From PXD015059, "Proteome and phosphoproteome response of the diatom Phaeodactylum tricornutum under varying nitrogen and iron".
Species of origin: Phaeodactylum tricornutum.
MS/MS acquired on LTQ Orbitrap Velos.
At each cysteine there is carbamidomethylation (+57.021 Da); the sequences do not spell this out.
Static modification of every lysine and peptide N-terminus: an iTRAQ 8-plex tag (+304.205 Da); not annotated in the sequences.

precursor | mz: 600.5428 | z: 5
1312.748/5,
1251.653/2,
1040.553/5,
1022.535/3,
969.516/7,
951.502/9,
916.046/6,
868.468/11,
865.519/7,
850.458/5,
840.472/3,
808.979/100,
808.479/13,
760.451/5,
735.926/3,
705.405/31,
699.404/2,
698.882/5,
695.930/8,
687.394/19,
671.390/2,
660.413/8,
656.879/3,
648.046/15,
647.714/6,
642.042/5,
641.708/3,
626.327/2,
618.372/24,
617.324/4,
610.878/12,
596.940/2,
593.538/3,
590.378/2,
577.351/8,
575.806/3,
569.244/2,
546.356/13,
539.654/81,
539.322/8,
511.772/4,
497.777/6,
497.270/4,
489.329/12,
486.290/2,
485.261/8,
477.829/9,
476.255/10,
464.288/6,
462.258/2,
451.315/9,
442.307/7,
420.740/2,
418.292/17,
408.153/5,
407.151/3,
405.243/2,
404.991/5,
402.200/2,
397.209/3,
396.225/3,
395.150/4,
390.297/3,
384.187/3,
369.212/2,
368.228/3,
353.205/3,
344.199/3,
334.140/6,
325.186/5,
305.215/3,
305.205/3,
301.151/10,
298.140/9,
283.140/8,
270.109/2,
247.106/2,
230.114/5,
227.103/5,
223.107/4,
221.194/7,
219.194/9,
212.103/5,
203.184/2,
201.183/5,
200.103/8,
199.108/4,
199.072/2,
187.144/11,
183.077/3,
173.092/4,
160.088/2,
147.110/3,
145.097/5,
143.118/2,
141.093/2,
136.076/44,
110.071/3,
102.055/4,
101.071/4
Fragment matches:
ion	m/z
y1 +K	451.315
y2^2 +K	442.307
y3^2 +A	477.829
y4^2 +H	546.356
y5^2 +E	610.878
y6^2 +V	660.413
y7^2 +A	695.930
y7^3	464.288
y8^2 +E	760.451
y9^2 +P	808.979
y9^3	539.654
y10^2 +I	865.519
y10^3	577.351
y11^2 +T	916.046
b1 +I	418.292
b2 +A	489.329
b3 +E	618.372
b4 +S	705.405
b5 +Y	868.468
b6 +T	969.516
b7 +A	1040.553
b4-H2O	687.394
b5-H2O	850.458
b6-H2O	951.502
b7-H2O	1022.535
b9-H2O	1251.653
a1	390.297
a3	590.378
a5	840.472
prec-H2O^5	596.940
int(TA-CO)	145.097
int(TA)	173.092
int(PE-CO)	199.108
int(AQ)	200.103
int(QT-H2O)	212.103
int(PE)	227.103
int(QT)	230.114
int(TAQ-H2O)	283.140
int(PEA)	298.140
int(TAQ)	301.151
int(PEAV)	397.209
int(TAQT)	402.200
imm Q	101.071
imm E	102.055
imm H	110.071
imm Y	136.076
intact tag	305.215
Ranking:
1. IAESYTAQTIPEAVEHAKK	0.99
Mods: only the fixed ones
Monoisotopic mass: 2997.6903 Da
Precursor error: -4.2 ppm
Cleavages seen: 18 of 18
Order taken from the database: none